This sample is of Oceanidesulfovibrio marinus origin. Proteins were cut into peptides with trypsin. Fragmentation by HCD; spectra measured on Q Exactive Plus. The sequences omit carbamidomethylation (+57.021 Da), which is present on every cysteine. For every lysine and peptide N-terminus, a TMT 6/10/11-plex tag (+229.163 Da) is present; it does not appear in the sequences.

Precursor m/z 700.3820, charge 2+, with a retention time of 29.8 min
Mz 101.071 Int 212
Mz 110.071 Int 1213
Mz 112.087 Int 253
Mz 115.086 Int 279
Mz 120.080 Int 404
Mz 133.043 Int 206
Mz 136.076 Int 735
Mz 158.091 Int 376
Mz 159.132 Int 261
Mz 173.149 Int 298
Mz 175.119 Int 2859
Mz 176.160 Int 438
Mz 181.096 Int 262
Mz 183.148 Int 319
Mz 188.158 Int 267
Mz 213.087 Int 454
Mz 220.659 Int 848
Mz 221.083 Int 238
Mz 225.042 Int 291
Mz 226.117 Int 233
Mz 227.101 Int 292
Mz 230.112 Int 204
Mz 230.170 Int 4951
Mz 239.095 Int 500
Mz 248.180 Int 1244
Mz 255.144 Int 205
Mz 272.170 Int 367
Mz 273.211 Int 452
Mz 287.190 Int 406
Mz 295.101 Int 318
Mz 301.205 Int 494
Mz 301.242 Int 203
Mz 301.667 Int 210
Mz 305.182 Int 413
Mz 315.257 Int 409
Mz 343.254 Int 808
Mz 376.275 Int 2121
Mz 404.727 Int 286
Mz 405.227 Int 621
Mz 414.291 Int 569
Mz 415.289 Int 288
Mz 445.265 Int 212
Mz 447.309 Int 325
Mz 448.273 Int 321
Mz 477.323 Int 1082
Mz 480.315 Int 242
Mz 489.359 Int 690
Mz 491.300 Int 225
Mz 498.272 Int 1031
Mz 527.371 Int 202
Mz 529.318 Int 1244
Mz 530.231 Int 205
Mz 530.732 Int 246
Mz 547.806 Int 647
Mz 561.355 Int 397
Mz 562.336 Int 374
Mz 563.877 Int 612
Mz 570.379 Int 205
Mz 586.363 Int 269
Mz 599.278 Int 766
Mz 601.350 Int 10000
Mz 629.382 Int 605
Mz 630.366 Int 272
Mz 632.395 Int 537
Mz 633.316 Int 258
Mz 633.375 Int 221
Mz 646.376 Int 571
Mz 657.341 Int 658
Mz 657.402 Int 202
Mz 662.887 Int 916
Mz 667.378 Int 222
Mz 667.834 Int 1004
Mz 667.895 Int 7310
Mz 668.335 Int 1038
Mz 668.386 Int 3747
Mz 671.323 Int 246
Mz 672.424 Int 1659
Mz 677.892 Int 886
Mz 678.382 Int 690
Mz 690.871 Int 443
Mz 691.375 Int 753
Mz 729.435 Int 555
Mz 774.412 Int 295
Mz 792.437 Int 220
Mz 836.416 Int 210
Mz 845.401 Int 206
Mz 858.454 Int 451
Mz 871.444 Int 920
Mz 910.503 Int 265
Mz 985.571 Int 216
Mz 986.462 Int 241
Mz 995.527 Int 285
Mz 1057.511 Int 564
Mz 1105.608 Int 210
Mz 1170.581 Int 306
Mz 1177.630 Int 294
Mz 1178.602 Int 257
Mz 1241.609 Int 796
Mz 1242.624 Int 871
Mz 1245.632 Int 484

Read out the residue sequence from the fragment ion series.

For the precursor at m/z 700.3820 in charge state 2+, the neutral mass is 1398.749 Da.

y ions in order from the C-terminus, measured from water plus a proton (19.018):
y1 175.119: +156.101 = R
y3 405.227: +230.108 = a gap that could be E + T, or M + V
y5 671.323: +266.096 = a gap that could be E + H
y7 871.444: +200.121 = a gap that could be L/I + S, or T + V
y(n) 1057.511: +186.067 = a gap that could be W, or A + D, or E + G
MH+ exceeds the last y ion by 342.25, corresponding to L/I with the terminal +229.16

b series, read from the N-terminus, starting from a proton (1.007):
b1 343.254: +342.247 = L/I with the terminal +229.16
b2 414.291: +71.037 = A
b3 529.318: +115.027 = D
b4 630.366: +101.048 = T
b5 729.435: +99.069 = V
b7 995.527: +266.092 = a gap that could be E + H
From the last b ion up to MH+ less water: 386.22 = unidentified residues

Partial sequence: LADTV[266.092][230.108]R. Leu and Ile weigh the same, so both are written L.

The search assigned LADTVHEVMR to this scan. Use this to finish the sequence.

266.092 = HE (calculated 266.102)
230.108 = VM (calculated 230.109)
Whole peptide: calculated 1398.749 Da, measured 1398.749.

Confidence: confident, 99%
Peaks accounted for: 110.071 is Imm-H, 112.087 is Imm-R-NH3, 158.091 is y(1)-NH3, 175.119 is y(1), 230.170 is cleaved tag, 315.257 is a(1), 343.254 is b(1), 405.227 is y(3), 414.291 is b(2), 498.272 is b(7)^2, 529.318 is b(3), 547.806 is b(8)^2, 630.366 is b(4), 671.323 is y(5), 691.375 is p-H2O^2, 729.435 is b(5), 871.444 is y(7), 995.527 is b(7), 1057.511 is y(9)